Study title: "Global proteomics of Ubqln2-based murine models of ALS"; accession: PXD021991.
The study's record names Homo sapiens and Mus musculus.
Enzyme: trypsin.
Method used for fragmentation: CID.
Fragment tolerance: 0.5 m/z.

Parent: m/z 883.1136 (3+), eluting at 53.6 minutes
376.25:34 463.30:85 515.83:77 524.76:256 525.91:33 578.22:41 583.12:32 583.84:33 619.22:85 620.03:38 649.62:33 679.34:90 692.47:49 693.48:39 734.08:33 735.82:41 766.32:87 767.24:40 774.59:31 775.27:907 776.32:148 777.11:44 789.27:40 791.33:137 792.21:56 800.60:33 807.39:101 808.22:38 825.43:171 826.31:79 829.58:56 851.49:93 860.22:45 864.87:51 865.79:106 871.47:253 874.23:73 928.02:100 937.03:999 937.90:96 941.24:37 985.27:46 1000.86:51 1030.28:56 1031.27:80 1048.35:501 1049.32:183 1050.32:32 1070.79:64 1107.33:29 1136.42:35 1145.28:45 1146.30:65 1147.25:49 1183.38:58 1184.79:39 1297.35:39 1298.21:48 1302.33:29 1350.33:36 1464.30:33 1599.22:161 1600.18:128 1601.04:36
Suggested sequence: [TMT6plex]-NDTSQPPTLNSSQPANSTDSK[TMT6plex] (firm, 99%)
Mods: a TMT 6/10/11-plex tag on the N-terminus and a TMT 6/10/11-plex tag on K21
Molecular formula: C103[13C]8H181N29[15N]2O43
Calculated mass: 2646.3139 Da
Precursor error: +1.9 ppm
Bonds covered: 9 of 20
Taxon: Mus musculus
Precursor neutral mass: 2646.319 Da
Order not shown by the fragments: N1-S4, P6-T8, L9-Q13, P14-N16
Ions assigned: 376.25 y1; 463.30 y2; 578.22 y3; 679.34 y4; 766.32 y5; 1048.35 y8; 524.76 y8 2+; 789.27 y13 2+; 937.03 y16 2+; 1000.86 y17 2+; 775.27 b5; 1136.42 b20 2+; 928.02 y16-H2O 2+; 791.33 b13-H2O 2+; 619.22 a4; 767.24 y5 13C; 776.32 b5 13C; 1049.32 y8 13C